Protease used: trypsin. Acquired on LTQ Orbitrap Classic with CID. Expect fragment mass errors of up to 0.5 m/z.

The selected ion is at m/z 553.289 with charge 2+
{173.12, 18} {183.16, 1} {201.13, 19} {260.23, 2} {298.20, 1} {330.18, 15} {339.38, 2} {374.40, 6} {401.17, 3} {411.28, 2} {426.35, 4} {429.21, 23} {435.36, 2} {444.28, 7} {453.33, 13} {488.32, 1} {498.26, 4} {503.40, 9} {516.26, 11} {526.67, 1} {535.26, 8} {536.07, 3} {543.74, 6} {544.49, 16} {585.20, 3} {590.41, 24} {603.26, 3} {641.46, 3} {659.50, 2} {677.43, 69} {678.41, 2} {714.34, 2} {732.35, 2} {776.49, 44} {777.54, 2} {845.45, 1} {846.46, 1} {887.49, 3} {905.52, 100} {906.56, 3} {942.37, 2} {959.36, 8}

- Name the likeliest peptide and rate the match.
  1) SIEVSSENLK, 99%

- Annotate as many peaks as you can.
  173.12: a2
201.13: b2
260.23: y2
330.18: b3
374.40: y3
401.17: a4
429.21: b4
444.28: y8-H2O++
453.33: y8++
498.26: b5-H2O
503.40: y4
516.26: b5
544.49: precursor-H2O++
585.20: b6-H2O
590.41: y5
603.26: b6
659.50: y6-H2O
677.43: y6
678.41: y6 isotope
732.35: b7
776.49: y7
777.54: y7 isotope
846.46: b8
887.49: y8-H2O
905.52: y8
906.56: y8 isotope
959.36: b9

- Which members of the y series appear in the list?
  y2, y3, y4, y5, y6, y7 and y8.

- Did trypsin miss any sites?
  It has none.

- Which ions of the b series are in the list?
  b2, b3, b4, b5, b6, b7, b8 and b9.

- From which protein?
  Uncharacterized protein (BatF92_15120, A0A0P0FN95), residues 13 to 22.